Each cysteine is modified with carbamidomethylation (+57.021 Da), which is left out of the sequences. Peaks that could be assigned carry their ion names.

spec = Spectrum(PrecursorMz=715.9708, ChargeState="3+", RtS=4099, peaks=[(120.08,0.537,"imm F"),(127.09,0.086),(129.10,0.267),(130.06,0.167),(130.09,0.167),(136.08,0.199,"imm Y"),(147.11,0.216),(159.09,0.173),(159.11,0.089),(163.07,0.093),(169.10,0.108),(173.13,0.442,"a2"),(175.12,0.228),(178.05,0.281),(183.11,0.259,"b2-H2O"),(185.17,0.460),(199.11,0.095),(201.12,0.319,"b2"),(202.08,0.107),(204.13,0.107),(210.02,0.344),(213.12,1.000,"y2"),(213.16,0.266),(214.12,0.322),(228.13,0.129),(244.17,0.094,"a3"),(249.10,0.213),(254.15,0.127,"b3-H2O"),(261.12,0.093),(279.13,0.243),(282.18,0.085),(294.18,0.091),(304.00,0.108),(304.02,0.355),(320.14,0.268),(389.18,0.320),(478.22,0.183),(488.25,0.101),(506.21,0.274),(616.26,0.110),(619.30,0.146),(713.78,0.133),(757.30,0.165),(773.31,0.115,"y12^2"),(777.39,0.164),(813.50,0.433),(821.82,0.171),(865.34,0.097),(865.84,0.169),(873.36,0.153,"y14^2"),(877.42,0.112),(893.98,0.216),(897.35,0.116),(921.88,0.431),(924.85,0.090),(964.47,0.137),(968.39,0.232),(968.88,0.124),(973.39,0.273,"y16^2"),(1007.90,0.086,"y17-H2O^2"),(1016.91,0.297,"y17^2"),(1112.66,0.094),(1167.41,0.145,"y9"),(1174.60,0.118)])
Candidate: ISAEEALQHPYFSDFCPP with a calcium ion in place of two protons (+37.947 Da) (unlocalised) (0.40)
Neutral mass: 2144.891 Da

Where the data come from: The sample derives from Homo sapiens. Recorded for this sample: material: oocyte (single cell); time: metaphase II; treatment: in vitro maturation. Proteins were proteolysed with trypsin. The measurements used Q Exactive HF as the mass spectrometer and HCD for fragmentation.